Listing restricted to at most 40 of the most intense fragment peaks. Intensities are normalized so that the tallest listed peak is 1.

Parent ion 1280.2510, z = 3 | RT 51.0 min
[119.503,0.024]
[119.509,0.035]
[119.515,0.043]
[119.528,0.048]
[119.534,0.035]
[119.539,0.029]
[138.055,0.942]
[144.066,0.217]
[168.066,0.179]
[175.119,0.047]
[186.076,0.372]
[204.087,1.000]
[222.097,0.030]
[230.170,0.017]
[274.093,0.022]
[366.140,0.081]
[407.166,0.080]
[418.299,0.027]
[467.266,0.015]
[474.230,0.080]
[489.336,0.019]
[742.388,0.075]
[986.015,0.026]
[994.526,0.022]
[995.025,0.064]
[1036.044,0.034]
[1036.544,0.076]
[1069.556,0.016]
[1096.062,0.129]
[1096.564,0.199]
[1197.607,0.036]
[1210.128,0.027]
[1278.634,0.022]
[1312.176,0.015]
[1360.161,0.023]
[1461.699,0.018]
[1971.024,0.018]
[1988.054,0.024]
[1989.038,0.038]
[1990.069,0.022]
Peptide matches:
* [TMTpro]-LANLTQGEDQYYLR plus an N-glycan near 1851 Da; its composition is open | good, 90%
Measured neutral mass: 3837.731 Da
Explained peaks: 138.055 [oxonium HexNAc fragment]; 144.066 [oxonium HexNAc fragment]; 168.066 [oxonium HexNAc-2H2O]; 175.119 [y1]; 186.076 [oxonium HexNAc-H2O]; 204.087 [oxonium HexNAc]; 366.140 [oxonium HexHexNAc]; 418.299 [b1]; 489.336 [b2]; 742.388 [y5]; 994.526 [Y0(2+)]; 1096.062 [Y1(2+)]; 1096.564 [Y1(2+)+i]; 1197.607 [Y2(2+)]; 1278.634 [Y3(2+)]; 1988.054 [Y0]

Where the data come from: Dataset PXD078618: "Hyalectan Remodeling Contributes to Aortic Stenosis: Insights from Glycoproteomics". The specimen is from Homo sapiens. Recorded for this sample: material: aortic valve leaflet; extract: guanidine HCl extract, glycopeptide enriched (HILIC-Z); multiplexed groups: control valve, noncalcified and calcified regions of diseased valve, pooled reference. Peptides were produced with trypsin as the protease. Fragmentation was carried out by HCD, with Orbitrap Ascend as the instrument.